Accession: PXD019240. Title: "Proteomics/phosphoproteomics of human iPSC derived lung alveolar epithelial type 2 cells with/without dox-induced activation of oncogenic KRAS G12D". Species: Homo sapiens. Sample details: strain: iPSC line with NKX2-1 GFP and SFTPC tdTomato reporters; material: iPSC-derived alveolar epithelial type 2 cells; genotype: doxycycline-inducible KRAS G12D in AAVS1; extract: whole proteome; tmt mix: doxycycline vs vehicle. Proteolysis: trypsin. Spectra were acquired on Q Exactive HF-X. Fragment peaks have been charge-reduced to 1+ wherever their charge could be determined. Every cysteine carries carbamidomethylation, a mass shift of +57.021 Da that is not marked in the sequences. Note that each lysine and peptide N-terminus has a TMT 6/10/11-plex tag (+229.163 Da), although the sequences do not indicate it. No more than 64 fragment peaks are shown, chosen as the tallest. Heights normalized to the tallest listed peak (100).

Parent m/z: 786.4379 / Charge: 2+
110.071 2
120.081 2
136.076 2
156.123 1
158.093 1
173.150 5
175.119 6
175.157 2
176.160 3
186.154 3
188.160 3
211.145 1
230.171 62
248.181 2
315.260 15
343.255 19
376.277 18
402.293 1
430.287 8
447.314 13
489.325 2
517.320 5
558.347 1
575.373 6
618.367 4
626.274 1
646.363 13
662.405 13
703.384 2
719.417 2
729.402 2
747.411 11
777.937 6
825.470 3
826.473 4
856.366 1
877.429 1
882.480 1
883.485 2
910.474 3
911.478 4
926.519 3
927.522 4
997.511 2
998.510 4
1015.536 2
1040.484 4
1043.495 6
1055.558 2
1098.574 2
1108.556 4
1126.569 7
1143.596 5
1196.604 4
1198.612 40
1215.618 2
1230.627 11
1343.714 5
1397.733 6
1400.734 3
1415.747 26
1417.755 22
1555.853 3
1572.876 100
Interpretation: LSSETYSQAK (99%)
Mods: only the fixed ones; Calculated mass: 1570.8608 Da; Error: +0.3 ppm; Cleavages seen: 9 of 9; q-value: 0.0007; From protein: RNA cytosine C(5)-methyltransferase NSUN2 (NSUN2, Q08J23); Position in protein: 641-650; Taxon: Homo sapiens; Neutral mass: 1570.861 Da; Stretches of unproven order: none
Labelled peaks: 230.171 (whole tag), 343.255 (b1), 376.277 (y1), 315.260 (a1), 646.363 (b4), 662.405 (y4), 447.314 (y2), 747.411 (b5), 430.287 (b2), 575.373 (y3), 517.320 (b3), 618.367 (a4), 1196.604 (b9), 825.470 (y5), 926.519 (y6), 910.474 (b6), 719.417 (a5), 997.511 (b7), 136.076 (Y immonium), 489.325 (a3), 1055.558 (y7), 729.402 (b5-H2O), 882.480 (a6), 402.293 (a2), 558.347 (y3-NH3)